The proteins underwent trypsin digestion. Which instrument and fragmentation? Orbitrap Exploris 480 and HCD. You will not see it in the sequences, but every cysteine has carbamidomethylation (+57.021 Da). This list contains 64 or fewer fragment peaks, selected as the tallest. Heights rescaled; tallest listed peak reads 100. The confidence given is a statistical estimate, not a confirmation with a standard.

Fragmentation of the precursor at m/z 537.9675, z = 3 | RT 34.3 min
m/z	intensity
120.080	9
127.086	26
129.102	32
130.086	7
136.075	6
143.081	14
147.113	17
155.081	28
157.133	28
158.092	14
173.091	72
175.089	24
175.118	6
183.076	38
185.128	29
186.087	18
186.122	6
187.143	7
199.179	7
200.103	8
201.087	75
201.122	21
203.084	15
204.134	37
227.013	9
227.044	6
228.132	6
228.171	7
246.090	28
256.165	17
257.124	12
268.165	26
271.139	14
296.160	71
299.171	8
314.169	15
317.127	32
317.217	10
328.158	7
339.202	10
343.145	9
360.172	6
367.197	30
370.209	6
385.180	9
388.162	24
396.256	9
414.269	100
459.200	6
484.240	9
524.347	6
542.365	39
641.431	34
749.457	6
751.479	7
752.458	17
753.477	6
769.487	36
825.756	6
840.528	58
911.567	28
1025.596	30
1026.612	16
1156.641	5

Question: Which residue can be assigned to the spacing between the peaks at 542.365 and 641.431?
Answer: That is a gap of 99.066, so it matches valine (V) (residue mass 99.068).

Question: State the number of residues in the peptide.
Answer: Residues: 16.

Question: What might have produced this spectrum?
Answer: EALAAMNAAQVKPLGK
Reliability: 0.99

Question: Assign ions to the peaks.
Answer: 129.102 = y1-H2O, 130.086 = y1-NH3, 143.081 = internal AA, 147.113 = y1, 157.133 = internal AL-CO, 158.092 = internal NA-CO, 173.091 = a2, 175.089 = internal AM-CO, 183.076 = b2-H2O, 185.128 = internal AL, 186.087 = internal NA, 186.122 = y2-H2O, 200.103 = internal AQ, 201.087 = b2, 203.084 = internal AM, 204.134 = y2, 228.132 = internal QV, 228.171 = internal VK, 246.090 = internal MN, 256.165 = internal ALA, 257.124 = internal NAA, 268.165 = internal PLG, 271.139 = internal AAQ, 296.160 = b3-H2O, 299.171 = internal AQV, 314.169 = b3, 317.127 = internal AMN, 317.217 = y3, 367.197 = b4-H2O, 370.209 = internal AAQV, 385.180 = internal NAAQ, 388.162 = internal AAMN, 396.256 = y4-H2O, 414.269 = y4, 542.365 = y5, 641.431 = y6, 752.458 = y7-NH3, 769.487 = y7, 840.528 = y8, 911.567 = y9, 1025.596 = y10, 1156.641 = y11